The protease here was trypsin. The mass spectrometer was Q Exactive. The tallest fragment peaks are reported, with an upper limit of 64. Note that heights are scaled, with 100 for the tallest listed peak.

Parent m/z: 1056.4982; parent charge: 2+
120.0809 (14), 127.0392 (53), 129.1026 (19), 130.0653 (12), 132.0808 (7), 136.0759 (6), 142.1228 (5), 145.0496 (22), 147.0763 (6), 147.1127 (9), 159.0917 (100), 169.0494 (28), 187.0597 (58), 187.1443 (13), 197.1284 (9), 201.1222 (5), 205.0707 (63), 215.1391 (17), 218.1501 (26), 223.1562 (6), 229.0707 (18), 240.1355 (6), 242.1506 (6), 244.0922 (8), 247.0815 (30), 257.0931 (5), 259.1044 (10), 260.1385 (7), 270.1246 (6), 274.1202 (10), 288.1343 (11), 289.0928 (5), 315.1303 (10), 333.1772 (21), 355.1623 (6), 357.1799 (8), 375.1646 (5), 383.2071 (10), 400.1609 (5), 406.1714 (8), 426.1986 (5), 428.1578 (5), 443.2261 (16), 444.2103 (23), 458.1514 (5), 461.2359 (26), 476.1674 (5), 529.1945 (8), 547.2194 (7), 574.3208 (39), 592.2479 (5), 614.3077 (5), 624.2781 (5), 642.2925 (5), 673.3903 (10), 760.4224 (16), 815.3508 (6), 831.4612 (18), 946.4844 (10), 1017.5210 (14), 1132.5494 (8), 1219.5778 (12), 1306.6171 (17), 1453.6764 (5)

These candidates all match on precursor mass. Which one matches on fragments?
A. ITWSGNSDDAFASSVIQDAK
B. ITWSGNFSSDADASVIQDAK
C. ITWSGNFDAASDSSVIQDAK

Option B, ITWSGNFSSDADASVIQDAK. The number of matched b and y ions is 9 for A, 15 for B and 10 for C.

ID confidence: near certain
Peaks accounted for: imm F 120.0809, y1-H2O 129.1026, y1 147.1127, imm W 159.0917, a2 187.1443, b2-H2O 197.1284, y2-NH3 201.1222, b2 215.1391, y2 218.1501, internal-IQ 242.1506, internal-QD 244.0922, internal-SGN 259.1044, internal-TW-CO 260.1385, internal-TW-H2O 270.1246, internal-WS 274.1202, internal-TW 288.1343, internal-QDA 315.1303, y3 333.1772, internal-IQD 357.1799, internal-TWS 375.1646, b3-H2O 383.2071, internal-SGNF 406.1714, y4-H2O 443.2261, y4-NH3 444.2103, y4 461.2359, y5 574.3208, b6-NH3 642.2925, y6 673.3903, y7 760.4224, y8 831.4612, y9 946.4844, y10 1017.5210, y11 1132.5494, y12 1219.5778, y13 1306.6171, y14 1453.6764